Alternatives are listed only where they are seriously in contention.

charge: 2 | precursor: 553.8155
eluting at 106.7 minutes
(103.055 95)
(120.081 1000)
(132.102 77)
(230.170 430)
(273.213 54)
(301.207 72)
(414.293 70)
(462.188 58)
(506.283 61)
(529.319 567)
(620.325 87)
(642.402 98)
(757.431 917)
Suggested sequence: [TMT6plex]-ALDIDFAI (high)
Monoisotopic mass: 1105.6222 Da; Error: -5.2 ppm; Taxon: Danio rerio; Measured neutral mass: 1105.616 Da; Order not fixed by the main ion series: F6-A7
Annotation: 120.081 (imm(F)); 132.102 (y1); 230.170 (intact tag); 273.213 (a1); 301.207 (b1); 414.293 (b2); 529.319 (b3); 642.402 (b4); 757.431 (b5)

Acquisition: Sample from Danio rerio. The sample: material: liver; time: 21 days exposure. The protease used was trypsin. Source instrument: Q Exactive.